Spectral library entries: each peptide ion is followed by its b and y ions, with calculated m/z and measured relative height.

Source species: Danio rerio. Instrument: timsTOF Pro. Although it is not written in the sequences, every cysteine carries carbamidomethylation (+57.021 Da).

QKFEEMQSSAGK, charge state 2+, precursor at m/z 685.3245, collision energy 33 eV
257.161 (34) = b(2)
275.171 (44) = y(3)
362.203 (72) = y(4)
404.229 (39) = b(3)
449.235 (100) = y(5)
533.272 (21) = b(4)
577.294 (80) = y(6)
662.314 (63) = b(5)
708.334 (63) = y(7)
793.355 (36) = b(6)
837.377 (75) = y(8)
921.413 (23) = b(7)
966.420 (23) = y(9)
1008.445 (13) = b(8)
1095.478 (30) = b(9)
1113.488 (45) = y(10)
1166.515 (11) = b(10)

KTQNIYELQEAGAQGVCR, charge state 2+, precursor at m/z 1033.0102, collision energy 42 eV
230.150 (14) = b(2)
335.150 (30) = y(2)
358.208 (35) = b(3)
434.218 (6) = y(3)
472.251 (12) = b(4)
491.239 (35) = y(4)
585.336 (100) = b(5)
619.298 (28) = y(5)
690.335 (14) = y(6)
747.357 (36) = y(7)
748.399 (36) = b(6)
818.394 (54) = y(8)
877.441 (26) = b(7)
947.436 (40) = y(9)
990.525 (58) = b(8)
1075.495 (55) = y(10)
1118.584 (21) = b(9)
1188.579 (18) = y(11)
1247.627 (36) = b(10)
1317.622 (8) = y(12)
1318.664 (27) = b(11)
1375.685 (21) = b(12)
1480.685 (38) = y(13)

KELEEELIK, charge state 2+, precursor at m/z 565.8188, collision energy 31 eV
258.145 (28) = b(2)
260.197 (24) = y(2)
371.229 (57) = b(3)
373.281 (29) = y(3)
500.271 (21) = b(4)
502.324 (40) = y(4)
629.314 (34) = b(5)
631.366 (52) = y(5)
758.357 (41) = b(6)
760.409 (100) = y(6)
871.441 (46) = b(7)
873.493 (65) = y(7)
984.525 (8) = b(8)
1002.535 (27) = y(8)

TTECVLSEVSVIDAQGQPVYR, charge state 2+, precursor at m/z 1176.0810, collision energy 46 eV
332.145 (5) = b(3)
338.182 (26) = y(2)
437.251 (14) = y(3)
492.176 (21) = b(4)
534.303 (100) = y(4)
591.244 (29) = b(5)
662.362 (17) = y(5)
704.328 (18) = b(6)
719.383 (60) = y(6)
791.360 (11) = b(7)
847.442 (14) = y(7)
918.479 (28) = y(8)
920.403 (5) = b(8)
1019.471 (33) = b(9)
1033.506 (25) = y(9)
1106.503 (5) = b(10)
1146.590 (29) = y(10)
1205.572 (15) = b(11)
1245.659 (12) = y(11)
1318.656 (12) = b(12)
1332.691 (21) = y(12)
1431.759 (14) = y(13)
1504.720 (19) = b(14)

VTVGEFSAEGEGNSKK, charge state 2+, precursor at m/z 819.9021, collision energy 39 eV
275.208 (25) = y(2)
300.192 (57) = b(3)
357.213 (23) = b(4)
362.240 (49) = y(3)
476.283 (42) = y(4)
486.256 (45) = b(5)
533.304 (72) = y(5)
633.324 (60) = b(6)
662.347 (22) = y(6)
719.368 (67) = y(7)
720.356 (100) = b(7)
791.393 (11) = b(8)
848.411 (38) = y(8)
919.448 (27) = y(9)
920.436 (32) = b(9)
1006.480 (47) = y(10)
1106.500 (11) = b(11)
1153.548 (52) = y(11)
1282.591 (11) = y(12)
1339.612 (23) = y(13)
1364.596 (15) = b(14)
1492.691 (10) = b(15)

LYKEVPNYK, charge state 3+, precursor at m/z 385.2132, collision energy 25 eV
261.140 (55) = y(4)++
310.176 (100) = y(2)
405.250 (63) = b(3)
424.219 (92) = y(3)
439.243 (43) = y(7)++
504.263 (8) = b(8)++
520.774 (10) = y(8)++
521.272 (94) = y(4)
534.292 (38) = b(4)
620.340 (41) = y(5)
633.361 (20) = b(5)
749.383 (43) = y(6)
877.478 (10) = y(7)

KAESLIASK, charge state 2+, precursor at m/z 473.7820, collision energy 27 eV
200.139 (38) = b(2)
234.145 (66) = y(2)
305.182 (56) = y(3)
329.182 (36) = b(3)
416.214 (21) = b(4)
418.266 (86) = y(4)
529.298 (87) = b(5)
531.350 (45) = y(5)
618.382 (64) = y(6)
642.382 (36) = b(6)
713.419 (50) = b(7)
747.425 (70) = y(7)
800.451 (46) = b(8)
818.462 (100) = y(8)

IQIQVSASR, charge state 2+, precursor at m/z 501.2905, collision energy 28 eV
242.150 (6) = b(2)
262.151 (2) = y(2)
333.188 (5) = y(3)
355.234 (4) = b(3)
420.220 (27) = y(4)
483.293 (1) = b(4)
519.289 (33) = y(5)
582.361 (1) = b(5)
647.347 (89) = y(6)
669.393 (1) = b(6)
760.431 (100) = y(7)
888.490 (15) = y(8)